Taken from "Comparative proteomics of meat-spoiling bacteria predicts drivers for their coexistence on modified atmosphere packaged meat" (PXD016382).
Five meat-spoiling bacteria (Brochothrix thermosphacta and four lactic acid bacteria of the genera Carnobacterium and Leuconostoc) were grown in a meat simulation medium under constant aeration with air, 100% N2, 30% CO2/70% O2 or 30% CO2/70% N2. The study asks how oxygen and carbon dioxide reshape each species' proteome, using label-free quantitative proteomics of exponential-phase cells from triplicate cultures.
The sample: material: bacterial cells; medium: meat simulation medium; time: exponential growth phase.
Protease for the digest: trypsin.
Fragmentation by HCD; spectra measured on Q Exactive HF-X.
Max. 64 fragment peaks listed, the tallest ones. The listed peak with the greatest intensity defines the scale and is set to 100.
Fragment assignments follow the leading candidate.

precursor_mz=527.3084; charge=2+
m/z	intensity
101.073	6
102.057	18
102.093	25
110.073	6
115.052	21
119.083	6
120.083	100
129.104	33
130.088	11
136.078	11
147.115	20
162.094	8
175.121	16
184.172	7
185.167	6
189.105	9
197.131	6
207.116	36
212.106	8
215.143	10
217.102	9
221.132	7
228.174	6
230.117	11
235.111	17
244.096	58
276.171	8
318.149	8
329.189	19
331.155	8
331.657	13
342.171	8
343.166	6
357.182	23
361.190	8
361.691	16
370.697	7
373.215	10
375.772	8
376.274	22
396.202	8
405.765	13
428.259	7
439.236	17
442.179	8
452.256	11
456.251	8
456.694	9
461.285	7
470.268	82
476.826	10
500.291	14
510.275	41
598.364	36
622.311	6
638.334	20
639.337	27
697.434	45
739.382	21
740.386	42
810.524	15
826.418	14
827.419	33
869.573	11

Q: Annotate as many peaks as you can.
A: E immonium at 102.057, b2 at 115.052, y1-18 at 129.104, y1-17 at 130.088, y1 at 147.115, b3 at 244.096, a4 at 329.189, b4 at 357.182, y3 at 373.215, y7^2+ at 405.765, a5 at 428.259, y4-18 at 452.256, b5 at 456.251, y8-18^2+ at 461.285, y4 at 470.268, y5 at 598.364, y6 at 697.434, y7 at 810.524

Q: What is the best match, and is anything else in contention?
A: {"GGEIVKPPEK": "99%"}

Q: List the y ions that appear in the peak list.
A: y1, y3, y4, y5, y6 and y7.

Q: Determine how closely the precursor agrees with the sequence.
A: By calculation the m/z is 527.3006, which means an error of +14.8 ppm.

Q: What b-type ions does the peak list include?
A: b2, b3, b4 and b5.

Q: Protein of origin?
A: VOC family protein (MX635_04270, A0AAW8RBJ9, Carnobacterium divergens), residues 98 to 107 (not unique: other genes encoding it, 1).